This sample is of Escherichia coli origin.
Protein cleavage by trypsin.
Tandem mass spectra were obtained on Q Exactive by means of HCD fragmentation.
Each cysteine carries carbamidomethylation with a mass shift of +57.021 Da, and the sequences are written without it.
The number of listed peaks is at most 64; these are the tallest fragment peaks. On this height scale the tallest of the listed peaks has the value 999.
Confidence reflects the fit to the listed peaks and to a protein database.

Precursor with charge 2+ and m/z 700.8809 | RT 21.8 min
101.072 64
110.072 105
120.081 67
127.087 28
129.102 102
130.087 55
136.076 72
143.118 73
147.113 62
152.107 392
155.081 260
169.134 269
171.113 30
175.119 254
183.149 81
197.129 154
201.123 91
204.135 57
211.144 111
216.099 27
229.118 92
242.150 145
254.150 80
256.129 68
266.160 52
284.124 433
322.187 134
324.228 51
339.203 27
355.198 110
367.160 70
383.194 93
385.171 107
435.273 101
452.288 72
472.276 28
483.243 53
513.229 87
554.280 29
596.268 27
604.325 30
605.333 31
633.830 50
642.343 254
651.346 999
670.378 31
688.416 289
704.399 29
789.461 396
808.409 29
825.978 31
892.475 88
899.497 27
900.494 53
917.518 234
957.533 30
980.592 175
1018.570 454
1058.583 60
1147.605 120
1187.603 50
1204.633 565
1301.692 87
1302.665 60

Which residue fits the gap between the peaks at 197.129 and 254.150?
Measured gap 57.021 versus residue mass 57.021: a match to glycine (G).

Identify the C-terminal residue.
Arginine [R].

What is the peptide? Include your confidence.
VPGETQTGK[+68.0262]LFR, probability 0.99

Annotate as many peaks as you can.
101.072,Imm-Q
120.081,Imm-F
127.087,PG-CO internal
155.081,PG internal
169.134,a2
175.119,y1
197.129,b2
254.150,b3
284.124,PGE internal
322.187,y2
355.198,a4
383.194,b4
385.171,PGET internal
435.273,y3
513.229,PGETQ internal
642.343,y11-H2O++
651.346,y11++
688.416,y5
789.461,y6
900.494,y7-NH3
917.518,y7
1018.570,y8
1147.605,y9
1187.603,y10-NH3
1204.633,y10
1301.692,y11

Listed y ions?
y1, y2, y3, y5, y6, y7, y8, y9, y10 and y11.